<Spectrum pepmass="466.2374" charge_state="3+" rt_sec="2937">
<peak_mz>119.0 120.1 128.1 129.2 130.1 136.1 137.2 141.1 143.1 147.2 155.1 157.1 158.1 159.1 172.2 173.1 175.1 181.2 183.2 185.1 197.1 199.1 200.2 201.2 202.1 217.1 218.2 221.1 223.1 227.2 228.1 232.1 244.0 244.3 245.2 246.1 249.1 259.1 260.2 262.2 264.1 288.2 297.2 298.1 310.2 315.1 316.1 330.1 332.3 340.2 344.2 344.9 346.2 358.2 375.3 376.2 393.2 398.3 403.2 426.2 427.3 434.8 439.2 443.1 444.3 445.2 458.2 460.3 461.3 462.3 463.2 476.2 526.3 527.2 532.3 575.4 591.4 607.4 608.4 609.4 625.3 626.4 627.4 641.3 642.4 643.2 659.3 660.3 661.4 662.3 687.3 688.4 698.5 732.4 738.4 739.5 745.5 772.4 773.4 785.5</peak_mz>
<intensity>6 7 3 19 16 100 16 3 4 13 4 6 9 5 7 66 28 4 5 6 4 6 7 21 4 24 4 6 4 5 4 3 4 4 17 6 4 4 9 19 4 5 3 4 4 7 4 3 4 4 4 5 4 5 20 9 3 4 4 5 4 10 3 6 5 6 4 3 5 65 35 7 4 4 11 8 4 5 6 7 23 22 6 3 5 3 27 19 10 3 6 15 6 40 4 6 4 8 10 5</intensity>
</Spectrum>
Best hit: KADQTDLYSLSR
How sure: 99%
Alternatives: -
Mods: none
Chemical formula: C59H97N17O22
Precursor error: -6.5 ppm
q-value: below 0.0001
Species: Prymnesium parvum
Order not fixed by the main ion series: K1-A2, Q4-D6
Explained peaks: imm Y (136.1); y1-NH3+ or b3++ (158.1); a2+ (172.2); y1+ (175.1); b2+ (200.2); y2-NH3+ (245.2); y2+ (262.2); b3+ (315.1); y3+ (375.3); y4+ (462.3); b5-H2O+ (526.3); y5+ (625.3); b6+ (659.3); y6+ (738.4); b7+ (772.4)

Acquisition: The sample was taken from Prymnesium parvum. Conditions of this sample: strain: 12B1; material: lyophilized cell pellet; extract: tryptic peptides (urea/SDS lysate). Peptides were generated by digestion with trypsin. For these measurements the instrument was Orbitrap Fusion and fragmentation was done by HCD. MS2 resolution: low (0.5 m/z tolerance).